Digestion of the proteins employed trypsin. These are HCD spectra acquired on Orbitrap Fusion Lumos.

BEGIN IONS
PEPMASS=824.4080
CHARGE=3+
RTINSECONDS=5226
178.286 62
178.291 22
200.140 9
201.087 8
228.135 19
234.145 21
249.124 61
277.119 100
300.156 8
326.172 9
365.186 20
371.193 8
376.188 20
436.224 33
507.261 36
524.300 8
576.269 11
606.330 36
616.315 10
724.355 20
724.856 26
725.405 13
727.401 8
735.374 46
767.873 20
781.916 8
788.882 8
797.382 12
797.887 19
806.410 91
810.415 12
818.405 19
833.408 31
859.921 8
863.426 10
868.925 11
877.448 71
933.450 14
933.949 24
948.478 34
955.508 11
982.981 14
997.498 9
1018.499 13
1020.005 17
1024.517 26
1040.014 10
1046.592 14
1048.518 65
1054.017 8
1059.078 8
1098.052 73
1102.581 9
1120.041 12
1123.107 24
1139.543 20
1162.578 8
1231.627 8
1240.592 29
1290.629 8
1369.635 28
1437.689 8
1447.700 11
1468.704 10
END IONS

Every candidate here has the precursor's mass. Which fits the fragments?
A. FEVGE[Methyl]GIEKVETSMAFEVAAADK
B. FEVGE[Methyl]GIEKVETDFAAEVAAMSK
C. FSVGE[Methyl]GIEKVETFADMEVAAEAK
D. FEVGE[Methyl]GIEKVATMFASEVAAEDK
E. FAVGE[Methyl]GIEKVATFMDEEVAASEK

Option B, FEVGE[Methyl]GIEKVETDFAAEVAAMSK. The counts of b and y ions that match are 16 for A, 34 for B, 2 for C, 12 for D and 1 for E.

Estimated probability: 0.90
Annotation: int GE[Methyl] at 201.087, y2 at 234.145, a2 at 249.124, b2 at 277.119, int VGE[Methyl] at 300.156, y3 at 365.186, int GE[Methyl]GI at 371.193, b3 at 376.188, y4 at 436.224, y5 at 507.261, b5 at 576.269, y6 at 606.330, b11++ at 616.315, b13++ at 724.355, b13++ 13C at 724.856, y7 at 735.374, b14-H2O++ at 788.882, b14++ at 797.887, y8 at 806.410, parent-H2O+++ at 818.405, b15++ at 833.408, b16-H2O++ at 859.921, y16++ at 863.426, b16++ at 868.925, y9 at 877.448, b17++ at 933.450, b17++ 13C at 933.949, y18++ at 948.478, b18++ at 982.981, b19++ at 1018.499, y19++ at 1020.005, y10 at 1024.517, y20-NH3++ at 1040.014, y20++ at 1048.518, b20++ at 1054.017, y21++ at 1098.052, b10 at 1102.581, y11 at 1139.543, y22++ at 1162.578, b11 at 1231.627, y12 at 1240.592, y13 at 1369.635, b13 at 1447.700, y14 at 1468.704